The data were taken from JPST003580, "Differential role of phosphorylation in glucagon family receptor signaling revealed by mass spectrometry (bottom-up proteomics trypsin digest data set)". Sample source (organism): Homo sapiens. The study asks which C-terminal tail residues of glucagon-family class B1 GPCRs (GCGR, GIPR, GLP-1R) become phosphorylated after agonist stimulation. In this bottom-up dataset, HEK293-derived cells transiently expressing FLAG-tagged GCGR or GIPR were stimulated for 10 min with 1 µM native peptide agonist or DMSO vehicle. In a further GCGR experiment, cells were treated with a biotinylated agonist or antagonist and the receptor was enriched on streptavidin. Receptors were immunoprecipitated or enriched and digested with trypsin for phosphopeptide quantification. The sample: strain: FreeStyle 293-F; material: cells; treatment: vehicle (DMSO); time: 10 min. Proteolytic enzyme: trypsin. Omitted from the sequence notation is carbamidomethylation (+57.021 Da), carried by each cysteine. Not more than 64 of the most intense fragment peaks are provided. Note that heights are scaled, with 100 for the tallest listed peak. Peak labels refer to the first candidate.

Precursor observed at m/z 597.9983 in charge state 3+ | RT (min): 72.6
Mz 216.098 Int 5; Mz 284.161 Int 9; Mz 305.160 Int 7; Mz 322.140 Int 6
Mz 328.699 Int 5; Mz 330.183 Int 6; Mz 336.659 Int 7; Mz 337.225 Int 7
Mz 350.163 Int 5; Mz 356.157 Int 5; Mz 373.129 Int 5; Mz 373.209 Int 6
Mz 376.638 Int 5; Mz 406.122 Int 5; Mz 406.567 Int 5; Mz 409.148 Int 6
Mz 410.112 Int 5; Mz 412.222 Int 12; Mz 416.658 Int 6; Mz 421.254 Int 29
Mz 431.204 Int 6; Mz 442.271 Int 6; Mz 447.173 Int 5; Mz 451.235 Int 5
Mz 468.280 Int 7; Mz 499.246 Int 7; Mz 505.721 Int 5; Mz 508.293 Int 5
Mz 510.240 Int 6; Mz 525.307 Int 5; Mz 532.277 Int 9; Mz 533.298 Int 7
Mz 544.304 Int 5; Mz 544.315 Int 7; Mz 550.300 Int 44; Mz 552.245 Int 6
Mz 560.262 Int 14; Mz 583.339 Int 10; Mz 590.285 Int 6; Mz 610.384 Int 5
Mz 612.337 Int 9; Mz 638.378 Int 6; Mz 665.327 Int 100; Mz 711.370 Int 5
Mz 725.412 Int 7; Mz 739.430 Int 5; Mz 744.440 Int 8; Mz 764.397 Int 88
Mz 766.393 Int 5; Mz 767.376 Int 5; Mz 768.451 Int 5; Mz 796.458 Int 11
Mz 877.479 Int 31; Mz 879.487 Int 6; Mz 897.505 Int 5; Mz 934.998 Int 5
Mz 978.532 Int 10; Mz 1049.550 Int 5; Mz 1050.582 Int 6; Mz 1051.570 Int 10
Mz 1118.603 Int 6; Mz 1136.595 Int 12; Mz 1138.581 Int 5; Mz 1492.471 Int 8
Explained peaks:
y3 421.254
y4 550.300
y5 665.327
y6 764.397
y7 877.479
y8 978.532
y9 1049.550
y10 1136.595
y2-17 305.160
b3-18 284.161
b4-18 412.222
b5-18 525.307
b7-18 725.412
b8-18 796.458
b9-18 897.505
internal SQ 216.098
internal LSAT 373.209
Shortlist:
  TISQLLSATLVDEVFR (99%)
Elemental formula: C80H134N20O26; Calculated monoisotopic mass: 1790.9778 Da; Mass error: -2.6 ppm; Explained intensity: 57%; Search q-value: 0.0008; Protein match: Replication protein A 32 kDa subunit (RPA2, P15927); Location: 50-65; Taxon: Homo sapiens; Measured neutral mass: 1790.973 Da; Specificity: one end was not made by the enzyme